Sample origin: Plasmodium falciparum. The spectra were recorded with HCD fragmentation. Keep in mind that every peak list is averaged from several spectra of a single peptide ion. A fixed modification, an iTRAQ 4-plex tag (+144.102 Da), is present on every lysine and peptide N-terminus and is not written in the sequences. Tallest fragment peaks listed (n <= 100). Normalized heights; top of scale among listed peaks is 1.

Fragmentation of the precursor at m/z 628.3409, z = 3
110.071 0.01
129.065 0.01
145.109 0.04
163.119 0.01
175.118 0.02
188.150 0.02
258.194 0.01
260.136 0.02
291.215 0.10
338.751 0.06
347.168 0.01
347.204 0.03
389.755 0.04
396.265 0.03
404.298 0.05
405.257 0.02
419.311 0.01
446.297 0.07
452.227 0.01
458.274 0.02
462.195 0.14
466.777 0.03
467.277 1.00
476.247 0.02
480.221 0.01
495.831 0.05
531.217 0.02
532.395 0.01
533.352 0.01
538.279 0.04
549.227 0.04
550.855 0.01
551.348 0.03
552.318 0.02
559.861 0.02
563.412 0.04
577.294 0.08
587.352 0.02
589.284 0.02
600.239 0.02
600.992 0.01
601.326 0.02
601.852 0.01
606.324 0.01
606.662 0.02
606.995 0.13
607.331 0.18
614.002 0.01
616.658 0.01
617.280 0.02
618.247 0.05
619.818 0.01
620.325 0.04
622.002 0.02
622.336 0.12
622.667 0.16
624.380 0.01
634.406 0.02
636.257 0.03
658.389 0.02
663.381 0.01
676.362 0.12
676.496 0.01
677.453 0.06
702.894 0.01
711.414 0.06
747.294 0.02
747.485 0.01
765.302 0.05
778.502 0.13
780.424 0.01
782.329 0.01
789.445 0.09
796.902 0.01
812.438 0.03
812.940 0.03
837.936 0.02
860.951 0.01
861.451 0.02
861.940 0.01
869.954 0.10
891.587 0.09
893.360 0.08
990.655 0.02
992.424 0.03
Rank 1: DSDSSEQVLTNKK
Probability correct: 99%
Mods: only the fixed ones; Molecular formula: C70[13C]9H135N20[15N]3O29; Explained intensity: 39%; Cleavages seen: 12 of 12
Peak annotations: 145.109 (cleaved tag), 260.136 (b1), 291.215 (y1), 347.168 (b2), 389.755 (y4(2+)), 446.297 (y5(2+)), 462.195 (b3), 495.831 (y6(2+)), 531.217 (b4-H2O), 549.227 (b4), 550.855 (y7-H2O(2+)), 551.348 (y7-NH3(2+)), 559.861 (y7(2+)), 563.412 (y2), 618.247 (b5-H2O), 622.336 (precursor-H2O(3+)), 622.667 (precursor-NH3(3+)), 624.380 (y8(2+)), 636.257 (b5), 677.453 (y3), 702.894 (y10-NH3(2+)), 711.414 (y10(2+)), 747.294 (b6-H2O), 765.302 (b6), 778.502 (y4), 796.902 (b12(2+)), 812.438 (y12(2+)), 812.940 (y12(2+)+i), 891.587 (y5), 893.360 (b7), 990.655 (y6), 992.424 (b8)